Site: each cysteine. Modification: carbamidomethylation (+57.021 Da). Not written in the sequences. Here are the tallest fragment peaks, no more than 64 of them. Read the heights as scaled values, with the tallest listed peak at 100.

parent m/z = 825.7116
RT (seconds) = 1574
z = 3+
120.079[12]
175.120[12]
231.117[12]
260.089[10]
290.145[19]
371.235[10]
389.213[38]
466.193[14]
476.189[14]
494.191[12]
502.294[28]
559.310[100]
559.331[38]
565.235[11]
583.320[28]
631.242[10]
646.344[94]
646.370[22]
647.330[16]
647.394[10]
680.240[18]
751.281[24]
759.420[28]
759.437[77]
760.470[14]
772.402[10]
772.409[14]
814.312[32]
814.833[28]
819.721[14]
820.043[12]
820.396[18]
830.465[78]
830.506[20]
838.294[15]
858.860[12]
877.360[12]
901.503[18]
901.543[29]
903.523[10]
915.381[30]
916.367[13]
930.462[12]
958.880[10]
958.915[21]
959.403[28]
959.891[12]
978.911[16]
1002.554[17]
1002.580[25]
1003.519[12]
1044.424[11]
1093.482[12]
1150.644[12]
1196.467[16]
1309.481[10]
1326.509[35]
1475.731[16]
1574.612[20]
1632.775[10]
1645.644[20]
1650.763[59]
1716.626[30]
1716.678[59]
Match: SDGAYADASNQDMFTAALSGLVDR
P(correct): 0.90
Mods: none | Molecular formula: C103H159N29O40S | Precursor mass error: +4.4 ppm | Matched intensity: 49% | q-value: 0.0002
Peak annotations:
175.120 y1 +R
290.145 y2 +D
389.213 y3 +V
502.294 y4 +L
559.310 y5 +G
646.344 y6 +S
759.437 y7 +L
830.465 y8 +A
901.503 y9 +A
1002.554 y10 +T
260.089 b3 +SDG
494.191 b5 +AY
565.235 b6 +A
680.240 b7 +D
751.281 b8 +A
1326.509 b13
1574.612 b15 +FT
1645.644 b16 +A
1716.678 b17 +A
1309.481 b13-17
466.193 a5
820.043 precursor-17^3+
120.079 imm(F)

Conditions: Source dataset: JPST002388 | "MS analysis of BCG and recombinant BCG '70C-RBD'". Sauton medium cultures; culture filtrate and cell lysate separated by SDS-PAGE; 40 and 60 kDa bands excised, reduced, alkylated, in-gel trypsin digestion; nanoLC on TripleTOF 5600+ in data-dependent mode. Sample conditions: organism: Mycobacterium bovis BCG; medium: Sauton medium; extract: SDS-PAGE gel band, in-gel trypsin digest. The digesting enzyme was trypsin. Instrument: TripleTOF 5600.